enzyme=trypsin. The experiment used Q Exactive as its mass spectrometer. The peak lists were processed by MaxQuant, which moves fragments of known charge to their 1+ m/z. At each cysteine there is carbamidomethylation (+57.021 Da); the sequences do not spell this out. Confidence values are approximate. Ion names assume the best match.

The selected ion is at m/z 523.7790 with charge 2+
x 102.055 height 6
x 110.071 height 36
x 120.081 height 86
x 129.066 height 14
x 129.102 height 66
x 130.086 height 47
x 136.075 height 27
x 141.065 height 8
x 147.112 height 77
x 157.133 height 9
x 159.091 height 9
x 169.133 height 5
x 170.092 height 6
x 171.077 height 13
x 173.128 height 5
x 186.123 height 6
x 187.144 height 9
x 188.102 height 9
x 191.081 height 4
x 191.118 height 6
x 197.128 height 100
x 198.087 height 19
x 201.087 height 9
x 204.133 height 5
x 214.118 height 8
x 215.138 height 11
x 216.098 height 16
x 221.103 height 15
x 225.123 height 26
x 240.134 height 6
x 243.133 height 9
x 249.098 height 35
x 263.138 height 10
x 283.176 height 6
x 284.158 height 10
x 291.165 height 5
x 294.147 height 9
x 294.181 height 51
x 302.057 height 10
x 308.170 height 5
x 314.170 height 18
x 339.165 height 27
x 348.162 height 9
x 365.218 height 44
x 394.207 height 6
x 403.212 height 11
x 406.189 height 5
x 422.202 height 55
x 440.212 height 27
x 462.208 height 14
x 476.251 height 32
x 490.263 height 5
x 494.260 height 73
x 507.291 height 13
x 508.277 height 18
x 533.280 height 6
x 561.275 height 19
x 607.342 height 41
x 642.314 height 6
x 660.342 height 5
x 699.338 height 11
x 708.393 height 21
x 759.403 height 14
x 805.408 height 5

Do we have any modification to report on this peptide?
Yes, the following: cyclisation to pyroglutamate on the N-terminus.

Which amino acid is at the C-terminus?
K (lysine).

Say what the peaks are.
- E immonium, 102.055
- F immonium, 120.081
- y1-18, 129.102
- y1-17, 130.086
- y1, 147.112
- int. TI-28, 187.144
- int. NT-28, 188.102
- a2, 197.128
- int. NT-18, 198.087
- int. EA, 201.087
- int. TI, 215.138
- int. NT, 216.098
- b2, 225.123
- int. IE, 243.133
- y2, 294.181
- int. IEA, 314.170
- b3, 339.165
- y3, 365.218
- b4-18, 422.202
- b4, 440.212
- y4-18, 476.251
- y4, 494.260
- y5, 607.342
- y6, 708.393
- y7-17, 805.408

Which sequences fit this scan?
[-17.0265]-QLNTIEAFK
Posterior probability: 0.99